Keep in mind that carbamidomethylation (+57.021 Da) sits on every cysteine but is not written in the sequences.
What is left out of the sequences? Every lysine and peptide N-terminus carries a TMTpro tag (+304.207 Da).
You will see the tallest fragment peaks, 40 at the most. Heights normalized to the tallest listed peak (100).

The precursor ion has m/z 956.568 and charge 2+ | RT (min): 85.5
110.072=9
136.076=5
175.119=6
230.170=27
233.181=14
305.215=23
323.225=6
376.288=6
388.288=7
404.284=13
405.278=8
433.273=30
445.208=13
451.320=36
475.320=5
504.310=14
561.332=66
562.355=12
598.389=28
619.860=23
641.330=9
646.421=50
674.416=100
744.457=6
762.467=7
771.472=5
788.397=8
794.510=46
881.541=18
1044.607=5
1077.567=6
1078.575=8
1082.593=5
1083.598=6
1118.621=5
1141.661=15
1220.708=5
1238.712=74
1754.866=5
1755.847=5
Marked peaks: 451.320 = y1 +K, 598.389 = y2 +F, 794.510 = y4 +PV, 881.541 = y5 +S, 1044.607 = y6 +Y, 1141.661 = y7 +P, 1238.712 = y8 +P, 619.860 = y8^2, 433.273 = b1 +Q, 504.310 = b2 +A, 561.332 = b3 +G, 674.416 = b4 +L, 771.472 = b5 +P, 1118.621 = b8 +PYS, 1220.708 = y8-H2O, 405.278 = a1, 646.421 = a4, 445.208 = int PPYS, 641.330 = int PPYSPV, 136.076 = immonium Y, 305.215 = tag ion
Sequences that fit:
1. QAGLPPYSPVFK, 0.99
PTMs: only the fixed ones | Elemental formula: C79[13C]14H144N16[15N]4O22 | Bond coverage: 10 of 11 | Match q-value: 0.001 | Protein's organism: Homo sapiens | Precursor neutral mass: 1911.121 Da | Residues whose order the peaks leave open: P9-V10

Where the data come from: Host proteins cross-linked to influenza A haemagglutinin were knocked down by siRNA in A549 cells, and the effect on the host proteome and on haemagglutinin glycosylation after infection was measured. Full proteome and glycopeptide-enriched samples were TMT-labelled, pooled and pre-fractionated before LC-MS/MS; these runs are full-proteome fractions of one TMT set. Experimental condition: organism: Homo sapiens; influenza A virus; strain: A549; material: cells; fraction: F14. Digestion enzyme: trypsin. These are HCD spectra.